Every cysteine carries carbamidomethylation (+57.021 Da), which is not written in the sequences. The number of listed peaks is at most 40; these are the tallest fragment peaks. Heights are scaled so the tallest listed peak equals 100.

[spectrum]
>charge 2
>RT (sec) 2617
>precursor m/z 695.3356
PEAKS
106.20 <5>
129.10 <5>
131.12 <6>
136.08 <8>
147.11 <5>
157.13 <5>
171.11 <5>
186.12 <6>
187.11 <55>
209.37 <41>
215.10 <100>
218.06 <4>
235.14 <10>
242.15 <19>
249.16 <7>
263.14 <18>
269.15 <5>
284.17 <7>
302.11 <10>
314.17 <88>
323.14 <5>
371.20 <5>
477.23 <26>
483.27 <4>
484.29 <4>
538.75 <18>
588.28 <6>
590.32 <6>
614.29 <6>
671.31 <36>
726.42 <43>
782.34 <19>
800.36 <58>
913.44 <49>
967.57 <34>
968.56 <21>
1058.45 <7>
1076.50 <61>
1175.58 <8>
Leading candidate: DVVYIEGENSHK, confident, 99%
Mods: none | Elemental formula: C60H92N16O22 | Matched intensity: 72% | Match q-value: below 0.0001 | Protein's organism: Liquorilactobacillus hordei
What each peak is: 215.10 = b2+, 314.17 = b3+, 1076.50 = y9+, 800.36 = y7+, 187.11 = a2+, 913.44 = y8+, 671.31 = y6+, 477.23 = b4+, 782.34 = y7-H2O+, 538.75 = y9++, 263.14 = internal-VY, 235.14 = internal-VY-CO, 1175.58 = y10+, 136.08 = immonium Y, 284.17 = y2+, 588.28 = y10++, 614.29 = y5+, 590.32 = b5+, 129.10 = y1-H2O+, 371.20 = y3+, 147.11 = y1+

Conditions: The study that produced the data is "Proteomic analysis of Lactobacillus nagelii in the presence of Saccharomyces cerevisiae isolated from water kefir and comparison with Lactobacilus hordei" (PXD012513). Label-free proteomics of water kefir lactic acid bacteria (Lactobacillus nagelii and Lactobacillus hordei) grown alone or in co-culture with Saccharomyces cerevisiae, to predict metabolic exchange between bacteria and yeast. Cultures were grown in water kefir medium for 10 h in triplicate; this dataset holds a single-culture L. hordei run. Cultures TCA-precipitated, acetone washed, urea lysis with glass-bead disruption, DTT reduction, chloroacetamide alkylation, trypsin digestion, C18 desalting; nanoLC C18 120 min gradient on Q Exactive HF, data-dependent HCD, label-free. Enzyme: trypsin. Recorded with HCD fragmentation (instrument: Q Exactive HF).